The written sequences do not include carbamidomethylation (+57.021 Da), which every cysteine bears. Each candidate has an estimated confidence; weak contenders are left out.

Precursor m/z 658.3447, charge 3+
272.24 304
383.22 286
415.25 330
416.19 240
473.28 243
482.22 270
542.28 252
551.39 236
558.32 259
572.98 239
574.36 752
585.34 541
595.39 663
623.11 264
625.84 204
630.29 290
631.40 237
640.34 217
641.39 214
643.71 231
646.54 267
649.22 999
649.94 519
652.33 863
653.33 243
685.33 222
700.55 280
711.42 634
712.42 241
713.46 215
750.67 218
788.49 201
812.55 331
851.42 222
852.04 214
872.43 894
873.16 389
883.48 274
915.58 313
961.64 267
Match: RDPILGPPDDSVHTAVQR
Certainty: fairly high
Molecular formula: C84H137N27O28; Calculated mass: 1972.0126 Da; Mass error: -0.2 ppm; Bonds covered: 7 of 17; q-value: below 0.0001; Precursor neutral mass: 1972.012 Da; Order not shown by the fragments: R1-D2, P3-I4, G6-D9, D10-V12, A15-R18
Marked peaks:
473.28 y4
574.36 y5
711.42 y6
851.42 y16 2+
272.24 b2
482.22 b4
595.39 b5
961.64 b9
700.55 b13 2+
712.42 y6 M+1

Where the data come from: The biological source of the sample is Cutibacterium granulosum DSM 20700. The protease used was trypsin. Note that the data were acquired on Orbitrap Fusion Lumos with CID fragmentation. Fragment m/z values are accurate only to about 0.5.